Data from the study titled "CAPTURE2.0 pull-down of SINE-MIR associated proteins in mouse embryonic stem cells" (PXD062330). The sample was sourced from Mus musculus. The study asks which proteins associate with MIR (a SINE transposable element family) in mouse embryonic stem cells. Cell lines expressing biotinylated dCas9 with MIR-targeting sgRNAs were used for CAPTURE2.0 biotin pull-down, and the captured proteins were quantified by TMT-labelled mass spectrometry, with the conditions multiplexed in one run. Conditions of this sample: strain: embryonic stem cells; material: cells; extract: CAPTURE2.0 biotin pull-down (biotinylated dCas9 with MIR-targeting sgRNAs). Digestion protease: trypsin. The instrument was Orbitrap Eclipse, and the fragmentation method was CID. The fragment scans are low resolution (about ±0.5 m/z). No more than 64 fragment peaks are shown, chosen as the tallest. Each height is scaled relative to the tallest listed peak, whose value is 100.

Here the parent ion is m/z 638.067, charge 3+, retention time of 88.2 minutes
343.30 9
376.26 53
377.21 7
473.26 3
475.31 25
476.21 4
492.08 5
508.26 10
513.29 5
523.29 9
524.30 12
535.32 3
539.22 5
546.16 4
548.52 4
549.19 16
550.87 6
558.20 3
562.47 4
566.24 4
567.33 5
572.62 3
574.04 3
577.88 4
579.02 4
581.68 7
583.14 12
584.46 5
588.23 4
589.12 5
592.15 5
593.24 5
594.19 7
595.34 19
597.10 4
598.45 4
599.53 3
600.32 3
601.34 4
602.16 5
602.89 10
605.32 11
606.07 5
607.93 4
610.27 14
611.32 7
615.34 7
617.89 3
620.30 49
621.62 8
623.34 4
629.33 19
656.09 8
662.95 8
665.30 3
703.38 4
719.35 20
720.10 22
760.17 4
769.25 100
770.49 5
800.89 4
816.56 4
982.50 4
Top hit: [TMT6plex]-IPASGISQILDLVK[TMT6plex] (99%)
PTMs: a TMT 6/10/11-plex tag on the N-terminus and a TMT 6/10/11-plex tag on K14 | Molecular formula: C82[13C]8H156N18[15N]2O24 | Calculated monoisotopic mass: 1911.1810 Da | Explained intensity: 53% | Bonds covered: 8 of 13 | Taxon: Mus musculus | Precursor neutral mass: 1911.179 Da
Assigned peaks:
m/z 343.30: b1
m/z 376.26: y1
m/z 377.21: y1 isotope
m/z 475.31: y2
m/z 476.21: y2 isotope
m/z 549.19: b9++
m/z 598.45: b4
m/z 605.32: b10++
m/z 620.30: y9-H2O++
m/z 629.33: y9++
m/z 662.95: b11++
m/z 703.38: y4
m/z 719.35: b12++
m/z 769.25: b13++
m/z 816.56: y5